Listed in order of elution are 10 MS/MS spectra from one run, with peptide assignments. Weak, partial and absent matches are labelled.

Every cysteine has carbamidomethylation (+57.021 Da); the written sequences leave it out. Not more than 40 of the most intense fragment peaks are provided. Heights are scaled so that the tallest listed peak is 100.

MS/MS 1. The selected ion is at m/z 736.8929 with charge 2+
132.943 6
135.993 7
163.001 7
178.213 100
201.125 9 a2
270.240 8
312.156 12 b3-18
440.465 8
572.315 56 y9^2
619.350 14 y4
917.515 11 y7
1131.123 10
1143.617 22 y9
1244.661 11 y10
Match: EVTPEGLQMVK[+114.0429]K (0.85)

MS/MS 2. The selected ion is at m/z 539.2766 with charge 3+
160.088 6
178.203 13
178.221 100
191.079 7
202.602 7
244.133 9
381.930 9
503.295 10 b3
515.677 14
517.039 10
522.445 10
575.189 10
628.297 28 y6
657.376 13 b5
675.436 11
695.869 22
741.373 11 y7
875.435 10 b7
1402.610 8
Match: K[+114.0429]FLPGM[+15.9949]AIGYSSSK (0.90)

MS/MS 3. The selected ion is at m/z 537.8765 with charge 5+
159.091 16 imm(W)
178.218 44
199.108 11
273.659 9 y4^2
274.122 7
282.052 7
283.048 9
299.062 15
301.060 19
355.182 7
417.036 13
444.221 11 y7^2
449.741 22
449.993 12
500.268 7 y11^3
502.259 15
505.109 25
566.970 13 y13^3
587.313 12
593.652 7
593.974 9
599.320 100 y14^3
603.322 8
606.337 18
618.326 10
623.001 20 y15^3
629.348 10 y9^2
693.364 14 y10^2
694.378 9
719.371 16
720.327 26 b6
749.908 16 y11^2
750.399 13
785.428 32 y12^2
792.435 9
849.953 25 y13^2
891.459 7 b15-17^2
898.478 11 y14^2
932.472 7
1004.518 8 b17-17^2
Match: MYAPAWVAPEALQK[+114.0429]KPEDTNRR (0.55); else MYAPAWVAPEALQKK[+114.0429]PEDTNRR (0.35)
Same sequence; the site is what is uncertain.

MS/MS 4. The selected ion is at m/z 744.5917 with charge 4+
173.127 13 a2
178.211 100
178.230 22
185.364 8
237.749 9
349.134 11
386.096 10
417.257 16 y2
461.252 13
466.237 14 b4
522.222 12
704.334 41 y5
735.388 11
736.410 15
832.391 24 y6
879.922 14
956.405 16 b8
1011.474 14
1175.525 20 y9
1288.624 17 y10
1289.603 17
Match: TVQHQDCSPLSGDYVIEDVQGDDK[+114.0429]R (0.90)

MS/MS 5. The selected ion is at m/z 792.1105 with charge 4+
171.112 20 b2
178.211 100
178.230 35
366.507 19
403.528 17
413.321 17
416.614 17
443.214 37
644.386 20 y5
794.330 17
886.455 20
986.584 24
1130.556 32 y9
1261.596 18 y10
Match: VAPYRPDQQVEEDDDFMDENQGK[+114.0429]GIR (0.60)

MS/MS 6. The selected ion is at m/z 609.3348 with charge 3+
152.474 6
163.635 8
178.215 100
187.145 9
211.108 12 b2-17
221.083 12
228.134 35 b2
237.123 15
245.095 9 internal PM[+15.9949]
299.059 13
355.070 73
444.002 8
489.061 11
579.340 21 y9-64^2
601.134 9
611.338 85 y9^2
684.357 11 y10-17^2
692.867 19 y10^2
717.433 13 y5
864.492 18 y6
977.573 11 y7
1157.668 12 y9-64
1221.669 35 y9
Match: LNITYPM[+15.9949]LFK[+114.0429]LTNK (0.80); else LNITYPM[+15.9949]LFKLTNK[+114.0429] (0.05)
Same sequence; the site is what is uncertain.

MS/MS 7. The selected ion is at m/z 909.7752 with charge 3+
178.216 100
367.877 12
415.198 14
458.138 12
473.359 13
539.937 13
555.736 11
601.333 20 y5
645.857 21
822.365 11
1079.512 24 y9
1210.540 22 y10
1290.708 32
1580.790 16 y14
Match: SIAK[+114.0429]FFDHSGTLVMDAYEPEISR (0.60)

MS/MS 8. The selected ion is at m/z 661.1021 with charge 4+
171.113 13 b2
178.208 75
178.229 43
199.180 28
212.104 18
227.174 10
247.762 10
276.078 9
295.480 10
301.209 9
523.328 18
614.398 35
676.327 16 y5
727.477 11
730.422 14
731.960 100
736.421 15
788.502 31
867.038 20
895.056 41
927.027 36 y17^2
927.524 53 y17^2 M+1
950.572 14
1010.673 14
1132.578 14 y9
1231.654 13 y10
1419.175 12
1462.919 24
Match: VAESCK[+114.0429]PGAGLLLVETLLDEEKR (0.60)

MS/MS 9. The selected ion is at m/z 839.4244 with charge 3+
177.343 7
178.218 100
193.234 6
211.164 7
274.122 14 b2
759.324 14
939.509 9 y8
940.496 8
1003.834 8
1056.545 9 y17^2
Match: ICMPLTVDEYK[+114.0429]IGQLYMISK (0.50); else ICMPLTVDEYKIGQLYMISK[+114.0429] (0.10)
Same sequence; the site is what is uncertain.

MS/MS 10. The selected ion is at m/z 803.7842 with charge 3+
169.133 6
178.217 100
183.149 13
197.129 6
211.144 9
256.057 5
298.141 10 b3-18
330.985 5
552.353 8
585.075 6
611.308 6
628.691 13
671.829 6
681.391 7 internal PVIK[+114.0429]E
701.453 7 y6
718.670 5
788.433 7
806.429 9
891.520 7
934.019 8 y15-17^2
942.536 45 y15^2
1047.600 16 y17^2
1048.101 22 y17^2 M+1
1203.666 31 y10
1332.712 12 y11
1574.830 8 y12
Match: DSIPLPVIK[+114.0429]EPNQYVQTILK (0.90)

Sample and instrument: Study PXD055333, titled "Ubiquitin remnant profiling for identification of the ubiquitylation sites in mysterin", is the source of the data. Material from Homo sapiens was analysed. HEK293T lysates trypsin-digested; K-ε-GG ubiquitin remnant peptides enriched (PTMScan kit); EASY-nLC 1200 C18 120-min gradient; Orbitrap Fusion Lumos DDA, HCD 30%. Sample conditions: strain: HEK293T; material: cells; genotype: mysterin wild type overexpression; extract: K-ε-GG ubiquitin remnant peptide enrichment. Cleavage enzyme: trypsin. For these measurements the instrument was Orbitrap Fusion Lumos and fragmentation was done by HCD.